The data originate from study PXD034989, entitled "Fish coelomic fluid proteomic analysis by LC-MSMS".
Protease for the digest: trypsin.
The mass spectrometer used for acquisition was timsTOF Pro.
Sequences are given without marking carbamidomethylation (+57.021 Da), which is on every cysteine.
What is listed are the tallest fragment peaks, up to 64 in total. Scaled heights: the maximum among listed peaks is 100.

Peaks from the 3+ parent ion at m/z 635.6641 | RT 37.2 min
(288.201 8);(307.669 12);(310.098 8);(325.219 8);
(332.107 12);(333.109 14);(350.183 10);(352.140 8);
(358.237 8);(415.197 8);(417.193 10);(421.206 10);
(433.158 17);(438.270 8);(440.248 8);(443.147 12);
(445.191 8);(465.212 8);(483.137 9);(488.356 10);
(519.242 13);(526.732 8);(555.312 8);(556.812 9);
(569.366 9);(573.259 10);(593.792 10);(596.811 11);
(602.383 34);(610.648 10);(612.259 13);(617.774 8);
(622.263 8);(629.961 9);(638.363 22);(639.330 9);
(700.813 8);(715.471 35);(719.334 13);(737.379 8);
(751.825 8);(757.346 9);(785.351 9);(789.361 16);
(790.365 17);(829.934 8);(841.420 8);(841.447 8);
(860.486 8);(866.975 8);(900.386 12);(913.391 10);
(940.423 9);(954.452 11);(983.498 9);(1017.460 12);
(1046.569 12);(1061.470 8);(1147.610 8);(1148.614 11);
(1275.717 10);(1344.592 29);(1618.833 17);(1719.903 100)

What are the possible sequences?
GQTDDLKTDSEIDLVKK (99%)

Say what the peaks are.
332.107: internal TDD, 358.237: y6++, 421.206: b8-H2O++, 433.158: internal TDSE, 445.191: internal TDDL, 602.383: y5, 612.259: b6-H2O, 638.363: y11++, 700.813: b13-H2O++, 715.471: y6, 757.346: b14-H2O++, 841.420: b8-H2O, 1046.569: y9, 1061.470: b10, 1147.610: y10, 1148.614: y10 isotope, 1275.717: y11, 1618.833: y14, 1719.903: y15

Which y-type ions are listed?
y5, y6, y9, y10, y11, y14 and y15.